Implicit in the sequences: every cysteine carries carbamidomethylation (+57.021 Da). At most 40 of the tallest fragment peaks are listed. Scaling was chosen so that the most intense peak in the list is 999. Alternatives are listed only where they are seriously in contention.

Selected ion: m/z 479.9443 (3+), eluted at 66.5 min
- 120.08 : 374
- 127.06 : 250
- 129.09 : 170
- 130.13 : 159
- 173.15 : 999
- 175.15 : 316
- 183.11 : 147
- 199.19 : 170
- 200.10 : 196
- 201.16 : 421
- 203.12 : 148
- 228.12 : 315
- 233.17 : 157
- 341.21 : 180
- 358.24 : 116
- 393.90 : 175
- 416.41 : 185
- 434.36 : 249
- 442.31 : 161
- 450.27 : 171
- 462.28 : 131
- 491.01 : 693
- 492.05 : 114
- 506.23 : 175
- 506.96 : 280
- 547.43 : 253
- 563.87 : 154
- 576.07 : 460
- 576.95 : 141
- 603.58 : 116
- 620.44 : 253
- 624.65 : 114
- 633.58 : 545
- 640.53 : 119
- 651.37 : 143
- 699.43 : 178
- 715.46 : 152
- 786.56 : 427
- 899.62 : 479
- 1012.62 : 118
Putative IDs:
  GDDGLLQVLPVRR	confident
Chemical formula: C62H108N20O19; Precursor error: +0.8 ppm; Share of listed intensity explained: 40%; Bonds covered: 8 of 12; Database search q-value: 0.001; Protein match: DEAD/DEAH box helicase domain-containing protein (TGME49_266110, S8F2D8); Species: Toxoplasma gondii; Neutral mass: 1436.811 Da
Annotation: 173.15 = b2 | 175.15 = y1 | 341.21 = b7-H2O 2+ | 434.36 = y7 2+ | 491.01 = y8 2+ | 547.43 = y9 2+ | 576.07 = y10 2+ | 633.58 = y11 2+ | 640.53 = y5 | 699.43 = b7

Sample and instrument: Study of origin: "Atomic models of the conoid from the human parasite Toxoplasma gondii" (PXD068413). The analysed material came from Toxoplasma gondii. For digestion, trypsin was used. Mass spectrometer: Orbitrap Eclipse. Fragment tolerance: 0.5 m/z.